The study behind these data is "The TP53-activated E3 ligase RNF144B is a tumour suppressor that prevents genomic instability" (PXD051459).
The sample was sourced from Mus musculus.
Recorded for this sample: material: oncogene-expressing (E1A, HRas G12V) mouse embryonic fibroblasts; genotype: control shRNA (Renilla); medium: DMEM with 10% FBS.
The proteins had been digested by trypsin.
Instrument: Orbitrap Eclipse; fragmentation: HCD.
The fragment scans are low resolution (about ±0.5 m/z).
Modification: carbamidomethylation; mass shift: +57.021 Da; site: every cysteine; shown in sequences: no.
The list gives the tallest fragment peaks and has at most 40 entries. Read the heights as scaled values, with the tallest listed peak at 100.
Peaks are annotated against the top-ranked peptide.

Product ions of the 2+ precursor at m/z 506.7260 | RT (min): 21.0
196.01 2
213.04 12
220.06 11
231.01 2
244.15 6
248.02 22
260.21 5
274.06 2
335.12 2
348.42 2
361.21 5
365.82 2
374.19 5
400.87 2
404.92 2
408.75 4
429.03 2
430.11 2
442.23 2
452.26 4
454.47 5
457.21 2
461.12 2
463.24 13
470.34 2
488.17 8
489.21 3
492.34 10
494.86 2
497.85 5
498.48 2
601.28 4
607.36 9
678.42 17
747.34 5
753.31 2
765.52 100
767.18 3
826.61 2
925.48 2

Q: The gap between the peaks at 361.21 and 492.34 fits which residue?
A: The two peaks differ by 131.13; this matches methionine (M), residue mass 131.04.

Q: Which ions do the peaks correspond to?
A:
220.06  a2
248.02  b2
260.21  y2
335.12  b3
361.21  y3
463.24  y8^2
492.34  y4
497.85  p-H2O^2
607.36  y5
678.42  y6
747.34  y7-H2O
753.31  b7
765.52  y7

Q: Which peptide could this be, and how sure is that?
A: SCSADMTIK
How sure: 99%
Competing matches: none close